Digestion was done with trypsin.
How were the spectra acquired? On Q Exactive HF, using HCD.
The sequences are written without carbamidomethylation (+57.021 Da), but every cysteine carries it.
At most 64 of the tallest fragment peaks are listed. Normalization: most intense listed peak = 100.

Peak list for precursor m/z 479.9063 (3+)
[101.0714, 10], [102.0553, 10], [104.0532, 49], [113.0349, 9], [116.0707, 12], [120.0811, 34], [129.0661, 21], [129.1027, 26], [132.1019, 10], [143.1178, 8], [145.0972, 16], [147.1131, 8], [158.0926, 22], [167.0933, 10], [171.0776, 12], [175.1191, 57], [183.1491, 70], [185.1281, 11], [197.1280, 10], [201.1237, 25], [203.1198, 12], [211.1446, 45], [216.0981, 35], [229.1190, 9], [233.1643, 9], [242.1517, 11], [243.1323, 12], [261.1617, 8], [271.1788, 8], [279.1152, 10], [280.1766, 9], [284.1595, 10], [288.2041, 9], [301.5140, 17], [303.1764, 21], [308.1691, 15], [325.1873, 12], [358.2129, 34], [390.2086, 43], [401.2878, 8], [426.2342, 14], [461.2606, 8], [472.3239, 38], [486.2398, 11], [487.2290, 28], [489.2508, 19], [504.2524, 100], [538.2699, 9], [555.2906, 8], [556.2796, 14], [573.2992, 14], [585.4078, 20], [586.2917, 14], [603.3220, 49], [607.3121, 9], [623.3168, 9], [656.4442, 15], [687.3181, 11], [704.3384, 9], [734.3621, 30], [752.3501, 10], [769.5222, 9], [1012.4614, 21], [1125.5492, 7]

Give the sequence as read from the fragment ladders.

For the precursor at m/z 479.9063 in charge state 3+, the neutral mass is 1436.697 Da.

y series, reading in from the C-terminus, initial value water plus a proton (19.018):
y1 175.1191: +156.1013 = R
y(n) 303.1764: +128.0573 = a gap (could be Q, or A + G, in either order)
y(n) 390.2086: +87.0322 = S
y(n) 504.2524: +114.0438 = N
y(n) 603.3220: +99.0696 = V
y(n) 734.3621: +131.0401 = M
y(n) 1012.4614: +278.0993 = a gap (could be D + Y, or F + M, in either order)
y(n) 1125.5492: +113.0878 = L/I
From the last y ion to the whole peptide (MH+): 312.16 = an open gap

b series, read from the N-terminus, starting from a proton (1.007):
b2 216.0981: +215.0908 = a gap (could be N + T, or Q + S, in either order)
b4 426.2342: +210.1361 = a gap (could be L/I + P, in either order)
b5 573.2992: +147.0650 = F
b6 704.3384: +131.0392 = M

b 216.0981 plus y 1125.5492 differs from the neutral mass plus two protons by 97.06 = P

Result: <gap 215.0908>PLFMMVNS<gap 128.0573>R, incomplete where a mass is shown. L = Leu or Ile.

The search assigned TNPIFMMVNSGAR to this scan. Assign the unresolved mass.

215.0908 = TN (calculated 215.091)
128.0573 = GA (calculated 128.059)
Calculated mass 1436.690 Da; observed 1436.697 Da.

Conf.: 0.99
What each peak is: 504.2524 (y5), 183.1491 (internal PI-28), 175.1191 (y1), 104.0532 (imm. M), 603.3220 (y6), 211.1446 (internal PI), 390.2086 (y4), 216.0981 (b2), 358.2129 (internal PIF), 120.0811 (imm. F), 734.3621 (y7), 487.2290 (y5-17), 158.0926 (y1-17), 129.0661 (internal GA), 1012.4614 (y9), 303.1764 (y3), 489.2508 (internal PIFM), 426.2342 (b4), 556.2796 (b5-17), 573.2992 (b5), 586.2917 (y6-17), 325.1873 (internal NPI), 687.3181 (b6-17), 486.2398 (y5-18), 279.1152 (internal FM), 101.0714 (internal GA-28), 704.3384 (b6), 233.1643 (internal IF-28), 555.2906 (b5-18), 261.1617 (internal IF), 1125.5492 (y10)